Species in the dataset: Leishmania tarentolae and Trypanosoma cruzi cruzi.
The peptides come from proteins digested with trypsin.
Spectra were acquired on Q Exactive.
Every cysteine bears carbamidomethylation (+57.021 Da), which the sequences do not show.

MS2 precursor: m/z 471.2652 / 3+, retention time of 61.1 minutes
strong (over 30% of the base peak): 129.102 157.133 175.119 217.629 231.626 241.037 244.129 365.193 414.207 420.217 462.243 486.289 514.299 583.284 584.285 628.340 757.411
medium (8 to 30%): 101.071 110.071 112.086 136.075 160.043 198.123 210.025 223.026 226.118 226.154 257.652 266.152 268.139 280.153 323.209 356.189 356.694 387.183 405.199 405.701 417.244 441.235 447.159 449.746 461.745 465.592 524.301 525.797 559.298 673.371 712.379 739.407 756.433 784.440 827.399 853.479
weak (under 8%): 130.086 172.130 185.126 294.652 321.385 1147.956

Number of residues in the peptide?
It contains 12 residues.

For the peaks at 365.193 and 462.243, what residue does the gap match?
The step is 97.050; proline (P) has residue mass 97.053 and matches it.

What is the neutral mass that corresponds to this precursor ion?
Evaluating 3 × (m/z − 1.00728) gives 1410.774 Da.

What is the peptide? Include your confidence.
[Gln->pyro-Glu]-QRPPPPKNPLER 0.99

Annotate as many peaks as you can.
101.071 immonium Q, 112.086 immonium R-NH3, 175.119 y1+, 231.626 b4++, 257.652 y4++, 268.139 b2+, 280.153 b5++, 323.209 internal-PPK, 365.193 b3+, 417.244 y3+, 441.235 b8-NH3++, 449.746 b8++, 462.243 b4+, 465.592 precursor-NH3+++, 514.299 y4+, 524.301 y9++, 559.298 b5+, 628.340 y5+, 739.407 y6-NH3+, 756.433 y6+, 784.440 b7+, 853.479 y7+

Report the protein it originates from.
Large ribosomal subunit protein uL29m (ECC02_006586, A0A7J6Y124, Trypanosoma cruzi), residues 354 to 365; number of other genes with the same peptide: 3.

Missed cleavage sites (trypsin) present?
1, C-terminal to K7.

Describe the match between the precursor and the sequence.
The error is +0.4 ppm relative to the theoretical m/z of 471.2650.